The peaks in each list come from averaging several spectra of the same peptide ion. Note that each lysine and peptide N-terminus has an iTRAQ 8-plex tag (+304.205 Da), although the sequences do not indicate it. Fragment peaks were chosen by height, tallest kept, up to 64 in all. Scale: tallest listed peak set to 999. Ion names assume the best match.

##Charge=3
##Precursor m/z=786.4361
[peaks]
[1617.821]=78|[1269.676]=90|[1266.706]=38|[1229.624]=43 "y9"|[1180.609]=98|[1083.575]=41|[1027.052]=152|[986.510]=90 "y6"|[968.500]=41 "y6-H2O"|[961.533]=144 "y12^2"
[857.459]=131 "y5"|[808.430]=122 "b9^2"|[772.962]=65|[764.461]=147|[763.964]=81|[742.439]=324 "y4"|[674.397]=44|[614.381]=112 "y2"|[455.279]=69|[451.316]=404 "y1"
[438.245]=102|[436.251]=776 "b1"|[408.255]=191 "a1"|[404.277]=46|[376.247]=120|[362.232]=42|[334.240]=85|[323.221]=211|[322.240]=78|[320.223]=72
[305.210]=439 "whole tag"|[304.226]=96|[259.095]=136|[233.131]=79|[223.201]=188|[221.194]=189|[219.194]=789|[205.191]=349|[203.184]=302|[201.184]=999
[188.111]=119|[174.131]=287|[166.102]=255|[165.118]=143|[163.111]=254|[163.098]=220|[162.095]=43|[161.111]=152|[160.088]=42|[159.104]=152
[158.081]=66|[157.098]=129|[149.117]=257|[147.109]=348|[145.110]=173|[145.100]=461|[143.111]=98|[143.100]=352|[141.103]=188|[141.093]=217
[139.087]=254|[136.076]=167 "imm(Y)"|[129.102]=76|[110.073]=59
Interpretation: MPYKGSVEN(deam)GAYK [0.99]
Modifications: deamidation on N9
Monoisotopic mass: 2356.2865 Da
Explained intensity: 25%
Backbone bonds with an ion: 7 of 12
Order taken from the database: P2-K4, G5-V7, G10-A11

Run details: The sample derives from Escherichia coli. Method used for fragmentation: HCD.